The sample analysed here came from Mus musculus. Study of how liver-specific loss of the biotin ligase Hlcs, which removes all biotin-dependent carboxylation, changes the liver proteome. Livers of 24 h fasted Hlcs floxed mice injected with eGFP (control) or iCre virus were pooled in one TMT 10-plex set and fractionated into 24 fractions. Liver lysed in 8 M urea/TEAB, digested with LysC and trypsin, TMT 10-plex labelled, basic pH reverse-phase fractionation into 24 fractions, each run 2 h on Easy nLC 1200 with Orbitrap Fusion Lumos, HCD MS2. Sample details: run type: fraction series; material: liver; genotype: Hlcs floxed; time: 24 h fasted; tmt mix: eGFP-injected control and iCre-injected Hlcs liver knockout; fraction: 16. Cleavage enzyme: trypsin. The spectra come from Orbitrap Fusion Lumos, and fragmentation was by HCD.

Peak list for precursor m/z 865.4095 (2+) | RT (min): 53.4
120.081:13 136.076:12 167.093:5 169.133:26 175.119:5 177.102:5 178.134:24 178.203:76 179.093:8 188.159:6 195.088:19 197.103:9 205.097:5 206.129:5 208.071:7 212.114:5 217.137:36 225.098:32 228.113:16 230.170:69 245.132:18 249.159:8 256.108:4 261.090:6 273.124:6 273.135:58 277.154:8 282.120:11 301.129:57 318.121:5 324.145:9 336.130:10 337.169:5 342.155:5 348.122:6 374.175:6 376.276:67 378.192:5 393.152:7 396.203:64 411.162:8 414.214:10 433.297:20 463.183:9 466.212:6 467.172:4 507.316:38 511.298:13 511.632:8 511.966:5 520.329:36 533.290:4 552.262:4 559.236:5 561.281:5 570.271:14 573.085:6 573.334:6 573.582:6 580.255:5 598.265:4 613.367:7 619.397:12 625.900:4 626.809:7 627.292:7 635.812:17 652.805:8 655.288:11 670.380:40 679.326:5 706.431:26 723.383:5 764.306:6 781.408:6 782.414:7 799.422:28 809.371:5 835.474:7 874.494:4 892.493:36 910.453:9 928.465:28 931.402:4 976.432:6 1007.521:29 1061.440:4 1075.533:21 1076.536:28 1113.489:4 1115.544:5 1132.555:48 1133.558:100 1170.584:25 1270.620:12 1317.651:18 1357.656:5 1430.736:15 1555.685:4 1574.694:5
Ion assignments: 376.276 y1 | 507.316 y2 | 670.380 y3 | 799.422 y4 | 928.465 y5 | 1075.533 y6 | 1132.555 y7 | 245.132 b2 | 374.175 b3 | 598.265 b5 | 655.288 b6 | 931.402 b8 | 781.408 y4-H2O | 910.453 y5-H2O | 580.255 b5-H2O | 217.137 a2 | 570.271 a5 | 627.292 a6 | 282.120 internal SHG | 342.155 internal HGF | 348.122 internal MES | 411.162 internal ESHG | 463.183 internal GFEE | 120.081 F immonium | 136.076 Y immonium | 230.170 whole tag
Best match: LMESHGFEEYMK[+229.1629] - 0.99
Mods: a TMT 6/10/11-plex tag on K12
Precursor error: -0.6 ppm
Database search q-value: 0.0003
Source protein: Fatty acid-binding protein 5 (Fabp5, Q05816)
Precursor neutral mass: 1728.804 Da
Order taken from the database: L1-M2, S4-H5